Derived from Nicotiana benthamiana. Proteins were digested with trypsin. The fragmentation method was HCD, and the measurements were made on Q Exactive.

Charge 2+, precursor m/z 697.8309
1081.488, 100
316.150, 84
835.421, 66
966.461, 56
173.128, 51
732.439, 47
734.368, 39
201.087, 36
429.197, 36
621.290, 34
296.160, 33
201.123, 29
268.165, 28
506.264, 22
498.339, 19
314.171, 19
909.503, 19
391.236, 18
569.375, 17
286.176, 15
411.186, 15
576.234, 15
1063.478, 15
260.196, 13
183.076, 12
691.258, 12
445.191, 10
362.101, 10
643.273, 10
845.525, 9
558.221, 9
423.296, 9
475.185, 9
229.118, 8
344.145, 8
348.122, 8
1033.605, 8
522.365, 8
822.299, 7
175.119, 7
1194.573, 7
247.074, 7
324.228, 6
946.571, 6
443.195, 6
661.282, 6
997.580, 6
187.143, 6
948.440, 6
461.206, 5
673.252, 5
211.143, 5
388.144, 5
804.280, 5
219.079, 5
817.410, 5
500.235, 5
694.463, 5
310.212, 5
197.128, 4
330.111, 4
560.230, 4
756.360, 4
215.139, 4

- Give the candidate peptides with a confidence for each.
  (ac)-ASLDMTLDDMIK 99%

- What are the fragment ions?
  260.20  y2
391.24  y3
506.26  y4
621.29  y5
734.37  y6
835.42  y7
966.46  y8
1081.49  y9
1194.57  y10
201.09  b2
314.17  b3
429.20  b4
661.28  b6
817.41  y7-18
1063.48  y9-18
183.08  b2-18
296.16  b3-18
411.19  b4-18
643.27  b6-18
756.36  b7-18
286.18  a3
173.13  internal SL-28
187.14  internal TL-28
201.12  internal SL
215.14  internal TL
219.08  internal DM-28
229.12  internal LD
247.07  internal DM
316.15  internal SLD
330.11  internal DMT-18
344.15  internal LDD
348.12  internal DMT
362.10  internal DDM
445.19  internal TLDD
461.21  internal LDMT
475.19  internal LDDM
Another precursor seems to contribute: VPIIVTGNDFSTLYAPLIR, 3+, precursor 697.06. Ions: y1 175.12, b2 197.13, b3 310.21, b4 423.30, y4 498.34, b5 522.37, y5 569.38, y6 732.44, y7 845.53, b9 909.50, y8 946.57, y9 1033.61